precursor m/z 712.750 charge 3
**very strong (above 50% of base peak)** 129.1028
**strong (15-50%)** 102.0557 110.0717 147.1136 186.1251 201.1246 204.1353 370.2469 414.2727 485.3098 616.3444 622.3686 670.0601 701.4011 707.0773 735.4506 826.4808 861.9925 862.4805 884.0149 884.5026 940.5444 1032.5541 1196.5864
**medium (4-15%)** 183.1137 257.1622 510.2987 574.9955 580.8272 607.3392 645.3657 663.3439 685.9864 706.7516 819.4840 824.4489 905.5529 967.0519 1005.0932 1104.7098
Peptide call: AGKIEYRVDKAGIIHAPIGK
ID confidence: 0.99
Formula: C97H162N28O26
Calculated monoisotopic mass: 2135.2215 Da
Explained intensity: 74%
Cleavages seen: 12 of 19
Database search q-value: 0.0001
Observed mass: 2135.228 Da
Fragment matches: 102.0557 = immonium E, 110.0717 = immonium H, 129.1028 = y1-18, 147.1136 = y1, 186.1251 = y2-18, 204.1353 = y2, 257.1622 = b3, 370.2469 = b4, 414.2727 = y4, 485.3098 = y5, 580.8272 = b10^2, 607.3392 = b11-18^2, 616.3444 = b11^2, 622.3686 = y6, 701.4011 = b13^2, 706.7516 = precursor-18^3, 707.0773 = precursor-17^3, 735.4506 = y7, 819.4840 = y15^2, 826.4808 = b15^2, 861.9925 = b16^2, 884.0149 = y16^2, 905.5529 = y9, 940.5444 = y17^2, 967.0519 = b18^2, 1032.5541 = b9

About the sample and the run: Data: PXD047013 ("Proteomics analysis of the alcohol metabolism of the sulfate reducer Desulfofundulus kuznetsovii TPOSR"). Sample: Desulfofundulus sp. TPOSR. Recorded for this sample: strain: TPOSR (DSM 110707); genome: GCF_011393055.1; material: cells; treatment: lactate (20 mM) as electron donor; time: mid-exponential phase. Digestion of the proteins employed trypsin. The spectra come from Orbitrap Exploris 480, and fragmentation was by HCD.